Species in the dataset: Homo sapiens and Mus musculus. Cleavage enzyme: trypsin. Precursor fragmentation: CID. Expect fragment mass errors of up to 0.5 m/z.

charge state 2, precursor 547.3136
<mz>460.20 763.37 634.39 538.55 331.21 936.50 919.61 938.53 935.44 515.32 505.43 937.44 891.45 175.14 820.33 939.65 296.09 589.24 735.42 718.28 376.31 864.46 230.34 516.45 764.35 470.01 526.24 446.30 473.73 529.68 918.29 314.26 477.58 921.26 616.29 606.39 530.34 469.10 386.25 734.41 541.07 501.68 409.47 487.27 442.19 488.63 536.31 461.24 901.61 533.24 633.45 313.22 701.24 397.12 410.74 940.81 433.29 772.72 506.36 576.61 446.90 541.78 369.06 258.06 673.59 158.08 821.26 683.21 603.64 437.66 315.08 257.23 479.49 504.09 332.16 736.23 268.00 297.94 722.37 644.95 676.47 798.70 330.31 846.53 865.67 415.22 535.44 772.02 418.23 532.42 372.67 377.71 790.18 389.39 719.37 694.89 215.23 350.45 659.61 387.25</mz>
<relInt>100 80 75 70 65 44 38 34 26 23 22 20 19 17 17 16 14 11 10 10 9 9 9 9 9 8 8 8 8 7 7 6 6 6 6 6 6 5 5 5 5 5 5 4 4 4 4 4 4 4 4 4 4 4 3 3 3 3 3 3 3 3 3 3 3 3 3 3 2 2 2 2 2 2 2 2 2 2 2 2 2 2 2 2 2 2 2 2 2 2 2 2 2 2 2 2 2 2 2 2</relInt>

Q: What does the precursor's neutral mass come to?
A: The value is 1092.613 Da, the product of (m/z − 1.00728) and 2.

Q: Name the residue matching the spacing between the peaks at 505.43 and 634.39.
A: The spacing of 128.96 matches glutamate (E), whose residue mass is 129.04.

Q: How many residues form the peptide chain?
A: Residue count: 7.

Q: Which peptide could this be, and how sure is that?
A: FK[TMT6plex]EEGVR (prob. 0.99)

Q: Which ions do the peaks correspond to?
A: 175.14 (y1 +R), 331.21 (y3 +GV), 460.20 (y4 +E), 589.24 (y5 +E), 505.43 (b2 +FK[TMT6plex]), 634.39 (b3 +E), 763.37 (b4 +E), 820.33 (b5 +G), 919.61 (b6 +V), 158.08 (y1-NH3), 257.23 (y2-NH3), 313.22 (y3-H2O), 314.26 (y3-NH3), 442.19 (y4-H2O), 487.27 (b2-H2O), 616.29 (b3-H2O), 901.61 (b6-H2O), 606.39 (a3), 735.42 (a4), 891.45 (a6), 538.55 (p-H2O^2), 461.24 (y4 iso1), 506.36 (b2 iso1), 764.35 (b4 iso1), 821.26 (b5 iso1)

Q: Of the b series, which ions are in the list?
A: b2, b3, b4, b5 and b6.